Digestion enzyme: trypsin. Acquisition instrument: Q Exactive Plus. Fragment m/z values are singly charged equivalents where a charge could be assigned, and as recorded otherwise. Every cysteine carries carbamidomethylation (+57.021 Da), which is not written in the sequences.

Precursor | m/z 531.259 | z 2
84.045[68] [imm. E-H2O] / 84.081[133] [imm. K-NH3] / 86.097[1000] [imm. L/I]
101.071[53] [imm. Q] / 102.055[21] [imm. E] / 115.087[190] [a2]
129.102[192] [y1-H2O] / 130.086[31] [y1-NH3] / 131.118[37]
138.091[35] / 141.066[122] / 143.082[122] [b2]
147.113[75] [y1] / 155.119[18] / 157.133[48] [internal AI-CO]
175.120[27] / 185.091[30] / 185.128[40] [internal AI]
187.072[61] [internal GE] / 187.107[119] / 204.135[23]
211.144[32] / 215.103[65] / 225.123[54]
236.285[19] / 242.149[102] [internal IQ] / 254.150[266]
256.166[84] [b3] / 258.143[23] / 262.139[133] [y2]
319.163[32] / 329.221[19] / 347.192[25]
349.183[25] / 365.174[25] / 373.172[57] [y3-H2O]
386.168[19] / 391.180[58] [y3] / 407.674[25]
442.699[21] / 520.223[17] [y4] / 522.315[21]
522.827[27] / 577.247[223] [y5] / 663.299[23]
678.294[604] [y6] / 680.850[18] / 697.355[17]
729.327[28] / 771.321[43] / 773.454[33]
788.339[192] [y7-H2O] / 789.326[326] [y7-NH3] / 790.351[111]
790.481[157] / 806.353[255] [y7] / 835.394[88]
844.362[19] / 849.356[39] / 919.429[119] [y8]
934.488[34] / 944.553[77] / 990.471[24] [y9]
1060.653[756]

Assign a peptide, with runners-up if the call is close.
AAIQTGEEDK (prob. 99%)

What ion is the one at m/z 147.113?
Ion y1 is the peak at m/z 147.113: the last residue (K), charge 1+.

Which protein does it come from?
Tetratricopeptide repeat-containing protein (SAMN05444388_10615, A0A1M5PRA7), residues 879 to 888.

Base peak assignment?
The ion observed at m/z 86.097 is imm. L/I. It represents the immonium ion of leucine or isoleucine.